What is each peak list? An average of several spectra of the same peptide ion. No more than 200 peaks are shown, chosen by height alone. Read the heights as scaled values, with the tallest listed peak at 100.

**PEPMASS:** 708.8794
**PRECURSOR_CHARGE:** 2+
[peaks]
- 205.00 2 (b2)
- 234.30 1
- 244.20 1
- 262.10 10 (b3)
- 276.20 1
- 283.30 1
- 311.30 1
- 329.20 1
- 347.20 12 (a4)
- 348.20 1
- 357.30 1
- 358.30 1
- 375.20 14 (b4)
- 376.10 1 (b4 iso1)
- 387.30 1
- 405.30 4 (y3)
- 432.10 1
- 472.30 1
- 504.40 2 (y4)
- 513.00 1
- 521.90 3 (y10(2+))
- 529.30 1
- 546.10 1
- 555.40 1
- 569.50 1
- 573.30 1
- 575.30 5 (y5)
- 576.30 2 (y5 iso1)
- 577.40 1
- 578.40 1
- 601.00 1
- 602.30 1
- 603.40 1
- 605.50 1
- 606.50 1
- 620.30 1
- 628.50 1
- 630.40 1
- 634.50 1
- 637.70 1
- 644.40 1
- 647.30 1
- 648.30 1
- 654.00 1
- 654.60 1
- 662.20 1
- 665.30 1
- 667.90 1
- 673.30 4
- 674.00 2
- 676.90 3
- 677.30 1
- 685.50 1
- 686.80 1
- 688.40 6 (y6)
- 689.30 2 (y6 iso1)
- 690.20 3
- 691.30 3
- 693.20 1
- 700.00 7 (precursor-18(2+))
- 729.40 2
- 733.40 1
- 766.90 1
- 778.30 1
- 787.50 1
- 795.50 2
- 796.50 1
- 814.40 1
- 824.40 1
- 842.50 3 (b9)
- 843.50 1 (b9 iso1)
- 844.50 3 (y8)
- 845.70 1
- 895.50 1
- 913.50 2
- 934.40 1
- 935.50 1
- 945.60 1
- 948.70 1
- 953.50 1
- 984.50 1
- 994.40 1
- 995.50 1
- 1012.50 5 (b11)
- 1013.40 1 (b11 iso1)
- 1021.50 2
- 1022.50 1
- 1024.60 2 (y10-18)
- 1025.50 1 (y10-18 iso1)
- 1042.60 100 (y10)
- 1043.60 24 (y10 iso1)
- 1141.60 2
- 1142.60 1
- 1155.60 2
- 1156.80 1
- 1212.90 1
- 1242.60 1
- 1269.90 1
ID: M[+15.9949]GGIPTGVIAVETR
Chance of being right: 0.99
Modified residues: oxidation on M1
Molecular formula: C60H105N17O20S
Monoisotopic mass: 1415.7443 Da
Intensity explained: 74%
Taxon: Schizosaccharomyces pombe
Order taken from the database: M1-G2, P5-T6, G7-V8, E12-R14

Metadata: The sample under study is from Schizosaccharomyces pombe. Fragmentation by CID. Fragment m/z values are accurate only to about 0.5.